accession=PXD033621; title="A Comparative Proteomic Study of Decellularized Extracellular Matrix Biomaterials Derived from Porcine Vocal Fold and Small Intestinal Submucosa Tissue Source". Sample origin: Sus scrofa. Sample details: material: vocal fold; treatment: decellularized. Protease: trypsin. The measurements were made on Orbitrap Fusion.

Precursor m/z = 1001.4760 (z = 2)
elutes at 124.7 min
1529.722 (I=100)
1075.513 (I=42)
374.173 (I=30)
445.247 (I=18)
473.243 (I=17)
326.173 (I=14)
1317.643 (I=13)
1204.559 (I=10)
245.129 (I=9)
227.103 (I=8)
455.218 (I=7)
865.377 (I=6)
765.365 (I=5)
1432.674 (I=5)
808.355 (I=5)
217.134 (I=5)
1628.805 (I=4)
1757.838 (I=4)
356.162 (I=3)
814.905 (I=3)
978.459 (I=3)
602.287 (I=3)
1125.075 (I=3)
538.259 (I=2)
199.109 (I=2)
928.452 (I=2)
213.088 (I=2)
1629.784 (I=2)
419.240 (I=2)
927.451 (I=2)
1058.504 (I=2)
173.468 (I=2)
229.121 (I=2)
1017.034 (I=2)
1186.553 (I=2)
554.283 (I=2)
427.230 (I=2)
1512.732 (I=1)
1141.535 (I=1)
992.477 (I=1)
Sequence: FPEVPDLEPLGPMC(cm)PFR
Certainty: 99%
Modifications: carboxymethylation on C14
Formula: C92H136N20O26S2
Theoretical neutral mass: 2000.9376 Da
Mass error: -0.1 ppm
Share of listed intensity explained: 95%
Bond coverage: 11 of 16
Stretches of unproven order: F1-P2, P12-C14, P15-R17
Matched peaks: 1529.72 -> y13+, 1075.51 -> y9+, 374.17 -> b3+, 445.25 -> a4+, 473.24 -> b4+, 326.17 -> int. PEV, 1317.64 -> y11+, 1204.56 -> y10+, 245.13 -> b2+, 227.10 -> int. PE, 455.22 -> int. PDLE, 865.38 -> y7+, 765.37 -> y13++, 1432.67 -> y12+, 808.36 -> y6+, 217.13 -> a2+, 1628.81 -> y14+, 1757.84 -> y15+, 356.16 -> b3-H2O+, 814.91 -> y14++, 978.46 -> y8+, 538.26 -> y9++, 199.11 -> int. PE-CO, 928.45 -> b8+ iso1, 213.09 -> int. PD, 419.24 -> y3+, 927.45 -> b8+, 229.12 -> int. EV, 1186.55 -> y10-H2O+, 992.48 -> p-H2O++